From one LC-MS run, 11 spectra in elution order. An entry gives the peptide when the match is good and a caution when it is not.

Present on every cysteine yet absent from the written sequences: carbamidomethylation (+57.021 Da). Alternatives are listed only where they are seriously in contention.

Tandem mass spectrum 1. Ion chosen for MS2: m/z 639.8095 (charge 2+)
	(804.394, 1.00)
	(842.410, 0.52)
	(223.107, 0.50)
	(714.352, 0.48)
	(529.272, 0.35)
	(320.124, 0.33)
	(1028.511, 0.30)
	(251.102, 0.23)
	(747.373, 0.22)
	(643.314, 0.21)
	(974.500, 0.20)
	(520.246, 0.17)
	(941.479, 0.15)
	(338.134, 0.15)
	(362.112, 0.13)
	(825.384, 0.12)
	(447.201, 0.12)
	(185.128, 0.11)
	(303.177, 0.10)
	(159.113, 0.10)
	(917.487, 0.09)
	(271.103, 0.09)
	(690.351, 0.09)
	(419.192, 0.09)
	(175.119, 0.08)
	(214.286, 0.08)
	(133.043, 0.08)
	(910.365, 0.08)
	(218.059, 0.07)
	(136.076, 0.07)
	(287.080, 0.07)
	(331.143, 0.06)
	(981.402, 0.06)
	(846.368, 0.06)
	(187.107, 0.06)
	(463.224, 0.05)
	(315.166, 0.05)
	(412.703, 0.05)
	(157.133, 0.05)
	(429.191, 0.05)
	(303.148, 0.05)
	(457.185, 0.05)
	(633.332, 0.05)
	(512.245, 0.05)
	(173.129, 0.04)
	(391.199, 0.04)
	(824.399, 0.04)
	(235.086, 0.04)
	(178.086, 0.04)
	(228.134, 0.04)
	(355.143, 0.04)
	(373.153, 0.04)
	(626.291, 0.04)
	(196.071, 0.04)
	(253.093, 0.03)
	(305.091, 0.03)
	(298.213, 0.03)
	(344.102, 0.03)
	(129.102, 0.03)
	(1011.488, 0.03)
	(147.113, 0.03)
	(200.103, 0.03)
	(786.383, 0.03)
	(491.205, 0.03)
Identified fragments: 136.076 immonium Y | 159.113 int SV-CO | 175.119 y1+ | 187.107 int SV | 200.103 int QA | 223.107 a2+ | 228.134 int VQ | 251.102 b2+ | 315.166 int SVQ | 320.124 b3-H2O+ | 338.134 b3+ | 412.703 y8-H2O++ | 419.192 b4-H2O+ | 512.245 y5-NH3+ | 529.272 y5+ | 626.291 y6-NH3+ | 643.314 y6+ | 714.352 y7+ | 824.399 y8-H2O+ | 825.384 y8-NH3+ | 842.410 y8+ | 941.479 y9+ | 1011.488 y10-NH3+ | 1028.511 y10+
Match: SYSVQANPE(+14.02)GGR
ID confidence: 0.70
Alternatives: SYSVQANPEGGR(+14.02) (0.10); something unlisted (0.20)

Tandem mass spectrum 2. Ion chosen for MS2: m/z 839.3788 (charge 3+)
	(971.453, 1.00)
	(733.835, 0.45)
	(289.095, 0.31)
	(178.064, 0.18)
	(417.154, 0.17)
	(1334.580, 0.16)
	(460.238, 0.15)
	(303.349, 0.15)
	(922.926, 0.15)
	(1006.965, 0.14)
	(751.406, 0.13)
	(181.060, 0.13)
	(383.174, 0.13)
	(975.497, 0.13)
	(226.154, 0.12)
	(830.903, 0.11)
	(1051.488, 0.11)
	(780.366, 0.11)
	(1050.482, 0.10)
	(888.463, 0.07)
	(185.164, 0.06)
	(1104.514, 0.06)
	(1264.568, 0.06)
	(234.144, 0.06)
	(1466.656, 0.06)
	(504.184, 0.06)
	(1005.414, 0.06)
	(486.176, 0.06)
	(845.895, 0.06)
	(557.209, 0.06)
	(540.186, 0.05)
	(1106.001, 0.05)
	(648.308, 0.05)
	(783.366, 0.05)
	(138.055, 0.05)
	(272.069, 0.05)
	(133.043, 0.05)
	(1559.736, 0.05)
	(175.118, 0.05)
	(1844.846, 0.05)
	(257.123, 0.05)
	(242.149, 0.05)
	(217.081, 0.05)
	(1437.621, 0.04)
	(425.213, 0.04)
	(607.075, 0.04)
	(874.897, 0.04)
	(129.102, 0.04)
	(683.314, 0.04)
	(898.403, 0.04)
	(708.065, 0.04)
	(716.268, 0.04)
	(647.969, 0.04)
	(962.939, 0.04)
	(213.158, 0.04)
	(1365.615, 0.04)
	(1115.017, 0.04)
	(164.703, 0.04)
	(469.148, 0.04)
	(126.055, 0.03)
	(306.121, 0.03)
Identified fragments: 129.102 y1-H2O+ | 133.043 a1+ | 217.081 int ES | 226.154 int PK | 234.144 y2+ | 257.123 int QQ | 272.069 b2-NH3+ | 289.095 b2+ | 383.174 int PPGM | 417.154 b3+ | 460.238 y4+ | 486.176 b4-H2O+ | 504.184 b4+ | 557.209 b5-H2O+ | 780.366 y14++ | 845.895 y15++ | 922.926 y17++ | 971.453 y18++ | 1006.965 y19++ | 1050.482 y20++ | 1106.001 y21-NH3++ | 1334.580 y12+ | 1559.736 y14+ | 1844.846 y17+
Match: CQQSAPPGMPKPSCVSE(+14.02)SNPESK
ID confidence: 0.35
Alternatives: something unlisted (0.65)

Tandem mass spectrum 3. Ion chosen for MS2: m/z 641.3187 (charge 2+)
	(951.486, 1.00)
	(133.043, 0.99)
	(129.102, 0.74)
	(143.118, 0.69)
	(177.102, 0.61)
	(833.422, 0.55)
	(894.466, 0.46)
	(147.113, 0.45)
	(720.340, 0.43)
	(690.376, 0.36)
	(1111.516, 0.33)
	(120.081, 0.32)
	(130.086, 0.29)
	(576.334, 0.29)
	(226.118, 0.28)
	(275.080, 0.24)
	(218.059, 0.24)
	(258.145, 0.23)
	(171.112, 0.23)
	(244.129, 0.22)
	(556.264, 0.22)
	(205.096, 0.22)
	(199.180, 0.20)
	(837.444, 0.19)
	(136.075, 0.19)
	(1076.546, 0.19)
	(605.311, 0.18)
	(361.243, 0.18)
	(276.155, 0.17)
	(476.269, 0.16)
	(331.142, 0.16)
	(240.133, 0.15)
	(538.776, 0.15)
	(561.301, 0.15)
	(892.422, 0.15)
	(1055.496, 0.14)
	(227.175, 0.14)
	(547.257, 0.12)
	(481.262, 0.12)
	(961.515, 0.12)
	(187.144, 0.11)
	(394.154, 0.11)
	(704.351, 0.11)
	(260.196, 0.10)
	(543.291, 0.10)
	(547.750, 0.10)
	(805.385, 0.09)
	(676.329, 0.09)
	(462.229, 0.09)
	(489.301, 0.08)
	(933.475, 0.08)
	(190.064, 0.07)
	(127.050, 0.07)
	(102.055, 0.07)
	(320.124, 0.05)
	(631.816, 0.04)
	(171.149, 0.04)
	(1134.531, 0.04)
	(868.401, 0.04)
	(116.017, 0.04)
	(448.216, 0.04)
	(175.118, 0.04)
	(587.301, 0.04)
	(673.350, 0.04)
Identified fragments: 120.081 immonium F | 129.102 y1-H2O+ | 130.086 y1-NH3+ | 133.043 immonium C(cam) | 143.118 a2+ | 147.113 y1+ | 171.112 b2+ | 177.102 int GF-CO | 190.064 int CG-CO | 205.096 int GF | 218.059 int CG | 260.196 y2+ | 275.080 int CGG | 331.142 b3+ | 361.243 y3+ | 489.301 y4+ | 547.257 y10-H2O++ | 547.750 y10-NH3++ | 556.264 y10++ | 576.334 y5+ | 673.350 y6-NH3+ | 690.376 y6+ | 837.444 y7+ | 894.466 y8+ | 933.475 y9-H2O+ | 951.486 y9+ | 1111.516 y10+
Match: GLCGGFNSQTIK
ID confidence: 0.99
Alternatives: -

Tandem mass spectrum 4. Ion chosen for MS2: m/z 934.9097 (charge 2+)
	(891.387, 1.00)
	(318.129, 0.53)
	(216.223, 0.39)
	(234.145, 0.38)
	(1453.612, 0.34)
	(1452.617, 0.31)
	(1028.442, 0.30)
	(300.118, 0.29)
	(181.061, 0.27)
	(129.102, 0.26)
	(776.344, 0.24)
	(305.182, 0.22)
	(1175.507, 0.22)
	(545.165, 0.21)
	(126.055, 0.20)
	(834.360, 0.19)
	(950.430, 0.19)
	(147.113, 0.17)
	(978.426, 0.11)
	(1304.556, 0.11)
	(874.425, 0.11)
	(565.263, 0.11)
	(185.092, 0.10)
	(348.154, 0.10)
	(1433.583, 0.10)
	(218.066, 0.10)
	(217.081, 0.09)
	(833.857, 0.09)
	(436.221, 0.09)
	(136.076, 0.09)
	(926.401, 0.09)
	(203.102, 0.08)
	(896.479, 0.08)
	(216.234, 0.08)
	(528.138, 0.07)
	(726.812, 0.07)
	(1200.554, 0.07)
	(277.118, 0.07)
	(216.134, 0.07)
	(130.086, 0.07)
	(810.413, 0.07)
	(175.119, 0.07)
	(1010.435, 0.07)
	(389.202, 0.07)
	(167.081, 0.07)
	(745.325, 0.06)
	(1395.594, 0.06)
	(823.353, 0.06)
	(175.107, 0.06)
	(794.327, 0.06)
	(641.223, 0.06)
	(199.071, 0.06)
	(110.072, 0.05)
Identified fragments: 110.072 immonium H | 129.102 y1-H2O+ | 130.086 y1-NH3+ | 136.076 immonium Y | 147.113 y1+ | 436.221 y4+ | 565.263 y5+ | 726.812 y13++ | 776.344 y14++ | 794.327 y7+ | 833.857 y15++ | 834.360 y15++ M+1 | 891.387 y8+ | 1010.435 y9-H2O+ | 1028.442 y9+ | 1175.507 y10+ | 1395.594 y12+ | 1452.617 y13+ | 1453.612 y13+ M+1
Match: AQDVGGYFHPNDEM(+15.99)AAK isolated at M+3
ID confidence: 0.60
Alternatives: AQ(+0.98)DVGGYFHPNDEM(+15.99)AAK isolated at M+2 (0.30)

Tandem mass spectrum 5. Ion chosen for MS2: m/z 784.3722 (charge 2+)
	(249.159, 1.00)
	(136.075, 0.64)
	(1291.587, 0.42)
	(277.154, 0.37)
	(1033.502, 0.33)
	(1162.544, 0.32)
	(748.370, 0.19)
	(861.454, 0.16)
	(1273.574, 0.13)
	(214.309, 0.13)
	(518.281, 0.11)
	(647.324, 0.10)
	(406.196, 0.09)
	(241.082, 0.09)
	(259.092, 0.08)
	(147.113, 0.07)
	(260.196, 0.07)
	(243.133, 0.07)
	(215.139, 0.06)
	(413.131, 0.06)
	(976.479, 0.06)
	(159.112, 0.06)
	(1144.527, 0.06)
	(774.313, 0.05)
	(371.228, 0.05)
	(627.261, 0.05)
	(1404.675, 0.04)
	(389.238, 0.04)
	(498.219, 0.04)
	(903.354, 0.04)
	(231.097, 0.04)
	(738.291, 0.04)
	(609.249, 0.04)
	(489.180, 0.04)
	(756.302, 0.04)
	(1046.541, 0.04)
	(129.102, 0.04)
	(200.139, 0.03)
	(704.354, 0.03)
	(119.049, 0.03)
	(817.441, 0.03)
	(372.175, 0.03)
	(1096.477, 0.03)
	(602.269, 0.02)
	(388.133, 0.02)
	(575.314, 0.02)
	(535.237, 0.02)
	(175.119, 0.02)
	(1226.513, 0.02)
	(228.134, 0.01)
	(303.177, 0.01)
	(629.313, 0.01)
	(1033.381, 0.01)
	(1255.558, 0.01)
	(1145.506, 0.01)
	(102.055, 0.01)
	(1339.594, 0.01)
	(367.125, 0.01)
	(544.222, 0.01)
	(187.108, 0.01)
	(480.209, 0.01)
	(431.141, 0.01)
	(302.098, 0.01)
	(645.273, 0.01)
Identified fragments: none made
Match: no confident match

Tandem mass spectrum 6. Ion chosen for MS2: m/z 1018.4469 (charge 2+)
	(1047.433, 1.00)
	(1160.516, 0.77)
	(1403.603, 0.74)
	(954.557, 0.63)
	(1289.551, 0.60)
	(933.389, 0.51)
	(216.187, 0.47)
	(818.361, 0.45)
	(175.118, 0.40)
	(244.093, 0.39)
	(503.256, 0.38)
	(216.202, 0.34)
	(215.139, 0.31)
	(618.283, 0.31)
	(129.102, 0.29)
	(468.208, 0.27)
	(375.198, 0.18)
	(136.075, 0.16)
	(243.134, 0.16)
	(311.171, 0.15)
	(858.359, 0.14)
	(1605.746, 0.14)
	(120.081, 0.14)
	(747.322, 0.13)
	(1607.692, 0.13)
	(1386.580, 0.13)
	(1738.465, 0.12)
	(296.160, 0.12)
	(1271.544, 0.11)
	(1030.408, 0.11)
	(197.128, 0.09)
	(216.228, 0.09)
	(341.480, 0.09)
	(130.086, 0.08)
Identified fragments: 120.081 immonium F | 175.118 y1+ | 215.139 a2+ | 243.134 b2+ | 244.093 int NE | 296.160 b3-H2O+ | 375.198 y3+ | 468.208 b5-H2O+ | 503.256 y4+ | 618.283 y5+ | 747.322 b7+ | 818.361 y7+ | 858.359 b8-H2O+ | 933.389 y8+ | 1030.408 y9-NH3+ | 1047.433 y9+ | 1160.516 y10+ | 1271.544 b12-H2O+ | 1289.551 b12+ | 1386.580 y12-NH3+ | 1403.603 y12+ | 1607.692 y14+
Match: ELAN(+0.98)GFNELNDAEDQAER
ID confidence: 0.90
Alternatives: -

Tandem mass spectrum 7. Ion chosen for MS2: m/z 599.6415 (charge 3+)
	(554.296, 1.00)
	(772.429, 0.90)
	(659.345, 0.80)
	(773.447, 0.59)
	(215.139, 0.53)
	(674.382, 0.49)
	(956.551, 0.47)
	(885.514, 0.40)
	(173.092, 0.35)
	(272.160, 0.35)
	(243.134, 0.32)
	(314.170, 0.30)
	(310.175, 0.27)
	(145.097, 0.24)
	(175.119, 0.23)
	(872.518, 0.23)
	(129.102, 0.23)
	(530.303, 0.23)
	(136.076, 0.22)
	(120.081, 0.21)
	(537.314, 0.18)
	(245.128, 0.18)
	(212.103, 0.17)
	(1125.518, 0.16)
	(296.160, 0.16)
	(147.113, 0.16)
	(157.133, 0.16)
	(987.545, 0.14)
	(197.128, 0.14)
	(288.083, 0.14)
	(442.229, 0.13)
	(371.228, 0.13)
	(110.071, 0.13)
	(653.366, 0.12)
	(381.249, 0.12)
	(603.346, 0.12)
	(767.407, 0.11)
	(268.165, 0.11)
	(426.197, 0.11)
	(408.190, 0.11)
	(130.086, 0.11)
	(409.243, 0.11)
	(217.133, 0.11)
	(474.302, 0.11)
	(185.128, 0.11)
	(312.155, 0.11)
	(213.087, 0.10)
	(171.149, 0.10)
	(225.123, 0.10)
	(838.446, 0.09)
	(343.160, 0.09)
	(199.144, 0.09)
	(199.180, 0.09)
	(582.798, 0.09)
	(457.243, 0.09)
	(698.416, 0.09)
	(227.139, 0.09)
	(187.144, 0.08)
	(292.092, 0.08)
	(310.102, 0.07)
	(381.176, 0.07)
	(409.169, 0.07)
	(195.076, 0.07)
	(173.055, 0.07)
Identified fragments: 120.081 immonium F | 129.102 y1-H2O+ | 130.086 y1-NH3+ | 136.076 immonium Y | 145.097 a2+ | 147.113 y1+ | 173.092 b2+ | 272.160 b3+ | 288.083 int N(+0.98)GD | 310.175 y2+ | 371.228 b4+ | 408.190 int PFY | 457.243 y3+ | 554.296 y4+ | 653.366 y5+ | 767.407 y6+ | 838.446 y7+ | 1125.518 y10+
Match: TAVVSTIN(+0.98)GDANVPFYK
ID confidence: 0.90
Alternatives: -

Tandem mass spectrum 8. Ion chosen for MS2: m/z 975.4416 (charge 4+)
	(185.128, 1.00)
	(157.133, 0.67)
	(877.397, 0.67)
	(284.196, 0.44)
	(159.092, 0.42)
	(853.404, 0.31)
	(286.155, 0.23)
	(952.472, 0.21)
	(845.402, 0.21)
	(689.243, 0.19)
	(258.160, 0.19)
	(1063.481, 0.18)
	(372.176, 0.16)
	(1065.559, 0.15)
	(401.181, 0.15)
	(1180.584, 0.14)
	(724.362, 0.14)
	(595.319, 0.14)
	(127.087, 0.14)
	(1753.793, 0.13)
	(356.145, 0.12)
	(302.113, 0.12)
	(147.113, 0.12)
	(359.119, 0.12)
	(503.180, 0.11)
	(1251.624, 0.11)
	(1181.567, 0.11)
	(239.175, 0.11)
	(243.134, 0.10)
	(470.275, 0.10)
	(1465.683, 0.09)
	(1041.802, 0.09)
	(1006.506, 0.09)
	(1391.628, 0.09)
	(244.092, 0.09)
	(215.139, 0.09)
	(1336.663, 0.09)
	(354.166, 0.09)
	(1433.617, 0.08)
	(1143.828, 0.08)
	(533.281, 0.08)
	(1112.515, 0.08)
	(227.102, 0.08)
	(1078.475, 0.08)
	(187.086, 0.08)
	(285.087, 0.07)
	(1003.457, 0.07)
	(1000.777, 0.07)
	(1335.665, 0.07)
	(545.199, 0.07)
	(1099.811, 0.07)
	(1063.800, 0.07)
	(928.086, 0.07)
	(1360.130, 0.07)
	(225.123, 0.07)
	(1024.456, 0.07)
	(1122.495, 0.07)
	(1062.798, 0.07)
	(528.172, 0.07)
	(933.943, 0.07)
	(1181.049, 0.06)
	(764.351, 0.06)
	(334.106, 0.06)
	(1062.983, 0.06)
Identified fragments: 147.113 y1+ | 157.133 a2+ | 159.092 immonium W | 185.128 b2+ | 215.139 int EI-CO | 225.123 int EI-H2O | 227.102 int PE | 243.134 int EI | 244.092 int DQ | 258.160 int VW-CO | 284.196 b3+ | 286.155 int VW | 302.113 int WD | 354.166 int EEI-H2O | 359.119 int DQD | 372.176 int EEI | 401.181 int VWD | 470.275 b4+ | 545.199 int WDQD | 595.319 y4+ | 724.362 y5+ | 764.351 y12++ | 853.404 y6+ | 877.397 y14++ | 928.086 y23+++ | 933.943 y15++ | 1000.777 y25+++ | 1024.456 y26+++ | 1062.798 y27+++ | 1062.983 y17++ | 1112.515 y18++ | 1143.828 y29+++ | 1181.049 y19++ | 1391.628 y23++ | 1753.793 y14+
Match: AIVWDQDAAM(+15.99)GSNYHVEEIPEDMVEISET(+27.99)YREK
ID confidence: 0.85
Alternatives: something unlisted (0.15)

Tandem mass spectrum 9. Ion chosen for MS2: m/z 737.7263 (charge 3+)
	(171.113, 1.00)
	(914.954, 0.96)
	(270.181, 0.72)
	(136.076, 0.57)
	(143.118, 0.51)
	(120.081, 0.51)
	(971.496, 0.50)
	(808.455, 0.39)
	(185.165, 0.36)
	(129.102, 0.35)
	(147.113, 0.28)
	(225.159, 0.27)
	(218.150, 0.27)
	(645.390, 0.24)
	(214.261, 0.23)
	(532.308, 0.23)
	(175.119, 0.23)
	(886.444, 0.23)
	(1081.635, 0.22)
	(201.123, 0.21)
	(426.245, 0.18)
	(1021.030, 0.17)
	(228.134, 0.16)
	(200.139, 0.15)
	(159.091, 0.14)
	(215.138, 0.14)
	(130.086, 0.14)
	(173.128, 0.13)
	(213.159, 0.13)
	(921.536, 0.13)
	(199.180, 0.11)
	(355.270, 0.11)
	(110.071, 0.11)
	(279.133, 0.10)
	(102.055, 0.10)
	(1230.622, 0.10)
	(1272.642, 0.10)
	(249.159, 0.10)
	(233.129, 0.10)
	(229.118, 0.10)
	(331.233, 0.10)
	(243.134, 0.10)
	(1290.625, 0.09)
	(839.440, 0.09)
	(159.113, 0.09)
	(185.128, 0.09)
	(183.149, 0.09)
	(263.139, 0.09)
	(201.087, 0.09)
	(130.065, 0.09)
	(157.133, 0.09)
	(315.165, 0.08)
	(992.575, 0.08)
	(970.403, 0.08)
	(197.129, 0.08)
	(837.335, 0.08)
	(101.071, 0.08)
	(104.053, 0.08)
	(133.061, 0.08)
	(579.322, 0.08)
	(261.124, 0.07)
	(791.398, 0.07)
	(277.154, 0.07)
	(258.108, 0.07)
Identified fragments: 102.055 immonium E | 129.102 y1-H2O+ | 130.086 y1-NH3+ | 136.076 immonium Y | 143.118 a2+ | 147.113 y1+ | 157.133 int AL-CO | 171.113 b2+ | 185.128 int AL | 185.165 int VI-CO | 200.139 y2-H2O+ | 201.123 y2-NH3+ | 213.159 int VI | 218.150 y2+ | 228.134 int NI | 229.118 int VE | 249.159 int LY-CO | 270.181 b3+ | 277.154 int LY | 315.165 int LSN | 331.233 y3+ | 532.308 y5+ | 645.390 y6+ | 808.455 y7+ | 886.444 y17++ | 914.954 y18++ | 921.536 y8+ | 971.496 y19++ | 992.575 y9+ | 1021.030 y20++ | 1272.642 y11+ | 1290.625 b14+
Match: VAVIGGGNTAVEEALYLSNIAK + a sodium ion in place of a proton (+21.982 Da) (site open)
ID confidence: 0.90
Alternatives: -

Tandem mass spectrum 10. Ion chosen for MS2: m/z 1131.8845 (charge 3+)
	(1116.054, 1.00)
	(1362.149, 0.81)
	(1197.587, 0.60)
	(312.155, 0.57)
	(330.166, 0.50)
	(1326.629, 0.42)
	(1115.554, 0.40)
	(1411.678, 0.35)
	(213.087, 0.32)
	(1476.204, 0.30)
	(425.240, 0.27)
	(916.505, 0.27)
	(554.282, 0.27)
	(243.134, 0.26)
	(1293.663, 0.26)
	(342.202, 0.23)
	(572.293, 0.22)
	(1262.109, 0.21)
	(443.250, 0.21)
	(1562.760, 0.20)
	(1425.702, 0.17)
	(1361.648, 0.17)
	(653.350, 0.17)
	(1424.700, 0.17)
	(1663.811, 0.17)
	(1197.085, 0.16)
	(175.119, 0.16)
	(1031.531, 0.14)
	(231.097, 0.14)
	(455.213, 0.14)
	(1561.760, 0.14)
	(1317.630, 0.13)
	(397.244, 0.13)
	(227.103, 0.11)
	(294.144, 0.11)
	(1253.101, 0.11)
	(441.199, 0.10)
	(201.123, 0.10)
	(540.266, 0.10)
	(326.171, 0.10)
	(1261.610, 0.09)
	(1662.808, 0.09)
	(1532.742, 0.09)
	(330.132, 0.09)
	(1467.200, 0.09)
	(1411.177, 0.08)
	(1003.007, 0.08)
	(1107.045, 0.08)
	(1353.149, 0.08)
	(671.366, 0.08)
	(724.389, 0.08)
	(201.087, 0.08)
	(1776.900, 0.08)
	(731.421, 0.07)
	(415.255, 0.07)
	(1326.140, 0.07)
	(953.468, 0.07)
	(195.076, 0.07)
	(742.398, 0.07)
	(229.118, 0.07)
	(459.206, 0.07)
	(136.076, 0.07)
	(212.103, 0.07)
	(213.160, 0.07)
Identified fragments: 136.076 immonium Y | 175.119 y1+ | 201.087 int AE | 201.123 int TV | 213.087 b2-H2O+ | 213.160 int VI | 227.103 int PE | 229.118 int EV | 231.097 b2+ | 243.134 int IE | 312.155 b3-H2O+ | 326.171 int PEV | 330.132 int AEE | 330.166 b3+ | 342.202 int VIE | 415.255 a4+ | 425.240 b4-H2O+ | 443.250 b4+ | 455.213 int PEVE | 554.282 b5-H2O+ | 572.293 b5+ | 653.350 b6-H2O+ | 671.366 b6+ | 724.389 b7-H2O+ | 731.421 y6+ | 742.398 b7+ | 916.505 y8+ | 1031.531 y9+ | 1107.045 y19-NH3++ | 1115.554 y19++ | 1116.054 y19++ M+1 | 1197.085 y20++ | 1197.587 y20++ M+1 | 1253.101 y21-NH3++ | 1261.610 y21++ | 1262.109 y21++ M+1 | 1293.663 y11+ | 1326.140 y22++ | 1361.648 y23++ | 1362.149 y23++ M+1 | 1411.177 y24++ | 1411.678 y24++ M+1 | 1424.700 y12+ | 1425.702 y12+ M+1 | 1467.200 y25-NH3++ | 1561.760 y13+ | 1562.760 y13+ M+1 | 1662.808 y14+ | 1663.811 y14+ M+1
Match: ETVIEVAEEYPEVELTHMYVDNAAMQLIR isolated at M+1
ID confidence: 0.99
Alternatives: -

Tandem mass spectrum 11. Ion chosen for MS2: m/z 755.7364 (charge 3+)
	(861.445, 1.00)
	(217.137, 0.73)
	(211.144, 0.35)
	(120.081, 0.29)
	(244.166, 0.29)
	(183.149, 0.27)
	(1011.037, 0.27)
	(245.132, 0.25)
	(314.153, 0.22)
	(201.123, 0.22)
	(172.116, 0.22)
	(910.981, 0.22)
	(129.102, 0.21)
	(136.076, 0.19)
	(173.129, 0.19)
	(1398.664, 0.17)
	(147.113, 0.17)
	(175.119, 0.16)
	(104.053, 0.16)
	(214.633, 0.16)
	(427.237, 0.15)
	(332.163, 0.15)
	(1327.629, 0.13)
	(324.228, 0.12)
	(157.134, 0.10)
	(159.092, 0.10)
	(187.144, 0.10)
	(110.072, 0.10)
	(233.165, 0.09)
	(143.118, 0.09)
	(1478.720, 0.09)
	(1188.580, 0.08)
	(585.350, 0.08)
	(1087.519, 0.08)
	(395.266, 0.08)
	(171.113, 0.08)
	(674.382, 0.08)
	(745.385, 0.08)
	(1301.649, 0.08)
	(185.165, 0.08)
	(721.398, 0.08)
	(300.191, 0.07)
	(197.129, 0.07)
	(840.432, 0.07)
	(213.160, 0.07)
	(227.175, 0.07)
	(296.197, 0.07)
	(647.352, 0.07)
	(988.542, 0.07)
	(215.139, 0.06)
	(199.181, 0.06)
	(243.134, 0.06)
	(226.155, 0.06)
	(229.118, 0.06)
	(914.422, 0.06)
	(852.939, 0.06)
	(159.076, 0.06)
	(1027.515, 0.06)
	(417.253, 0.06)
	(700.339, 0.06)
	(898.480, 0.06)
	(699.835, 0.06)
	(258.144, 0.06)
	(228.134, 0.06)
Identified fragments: 104.053 immonium M | 120.081 immonium F | 129.102 y1-H2O+ | 143.118 int GL-CO | 147.113 y1+ | 159.076 int TG | 171.113 int GL | 173.129 int LS-CO | 183.149 int PL-CO | 185.165 int IV-CO | 197.129 int VP | 199.181 int LL-CO | 201.123 int LS | 211.144 int PL | 213.160 int IV | 217.137 a2+ | 226.155 y2-H2O+ | 227.175 int LL | 228.134 int GGL | 244.166 y2+ | 245.132 b2+ | 300.191 int SIV | 314.153 b3-H2O+ | 324.228 int PLL | 332.163 b3+ | 395.266 int PLLA | 427.237 b4-H2O+ | 699.835 y16++ | 700.339 y16++ M+1 | 745.385 y9+ | 852.939 y19-NH3++ | 861.445 y19++ | 910.981 y20++ | 1011.037 y22++ | 1327.629 y15+ | 1398.664 y16+
Match: MLSIVPLLAGGGLFETGAGGSAPK with a sodium ion in place of a proton (+21.982 Da) (unlocalised)
ID confidence: 0.40
Alternatives: something unlisted (0.60)

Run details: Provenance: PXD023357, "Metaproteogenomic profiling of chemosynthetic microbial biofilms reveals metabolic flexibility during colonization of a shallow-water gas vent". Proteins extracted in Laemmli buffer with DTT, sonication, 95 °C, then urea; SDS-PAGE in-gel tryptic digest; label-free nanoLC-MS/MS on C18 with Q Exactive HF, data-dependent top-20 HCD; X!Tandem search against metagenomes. Recorded for this sample: organism: microbial mat metagenome (Epsilon- and Gammaproteobacteria); material: filamentous microbial biofilm; setting: shallow-water marine gas vent, about 3 m depth; extract: total protein, Laemmli buffer and urea, in-gel trypsin digest; method: label-free nanoLC-MS/MS, C18, Q Exactive HF, data-dependent acquisition. The proteins had been digested by trypsin.